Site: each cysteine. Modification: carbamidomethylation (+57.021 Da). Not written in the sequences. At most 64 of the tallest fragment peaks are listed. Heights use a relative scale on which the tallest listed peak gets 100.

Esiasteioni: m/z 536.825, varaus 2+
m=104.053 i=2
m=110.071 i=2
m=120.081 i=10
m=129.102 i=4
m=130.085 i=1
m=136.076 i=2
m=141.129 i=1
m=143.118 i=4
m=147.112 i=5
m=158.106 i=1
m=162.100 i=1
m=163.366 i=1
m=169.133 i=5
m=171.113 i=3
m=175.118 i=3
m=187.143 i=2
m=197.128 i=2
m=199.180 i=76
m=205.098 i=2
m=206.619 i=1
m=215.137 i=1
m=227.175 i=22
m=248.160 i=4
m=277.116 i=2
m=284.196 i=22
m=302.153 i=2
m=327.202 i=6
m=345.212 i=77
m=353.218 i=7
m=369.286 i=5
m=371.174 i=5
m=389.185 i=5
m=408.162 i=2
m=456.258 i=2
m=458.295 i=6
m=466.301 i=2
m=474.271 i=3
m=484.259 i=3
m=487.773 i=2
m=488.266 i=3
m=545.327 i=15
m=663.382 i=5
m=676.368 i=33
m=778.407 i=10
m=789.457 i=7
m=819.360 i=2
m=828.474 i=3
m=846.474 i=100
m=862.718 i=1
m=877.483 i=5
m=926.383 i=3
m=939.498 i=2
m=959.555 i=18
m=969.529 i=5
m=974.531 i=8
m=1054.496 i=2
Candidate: LLGLMSLPTK [very strong, 99%]
Elemental formula: C49H89N11O13S
Intensity explained: 78%
Bonds covered: 9 of 9
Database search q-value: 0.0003
Observed mass: 1071.635 Da
Explained peaks:
- immonium M, 104.053
- y1-H2O, 129.102
- y1-NH3, 130.085
- int. LG-CO, 143.118
- y1, 147.112
- int. LG, 171.113
- a2, 199.180
- b2, 227.175
- y2, 248.160
- b3, 284.196
- int. GLM, 302.153
- y3-H2O, 327.202
- y3, 345.212
- int. GLMS, 389.185
- y4, 458.295
- y5, 545.327
- y6, 676.368
- y7, 789.457
- y8, 846.474
- y9, 959.555

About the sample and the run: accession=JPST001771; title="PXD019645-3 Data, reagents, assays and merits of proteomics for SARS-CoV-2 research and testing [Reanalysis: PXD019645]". Experimental condition: material: cells. The digesting enzyme was trypsin. Note that the instrument was Orbitrap Fusion Lumos.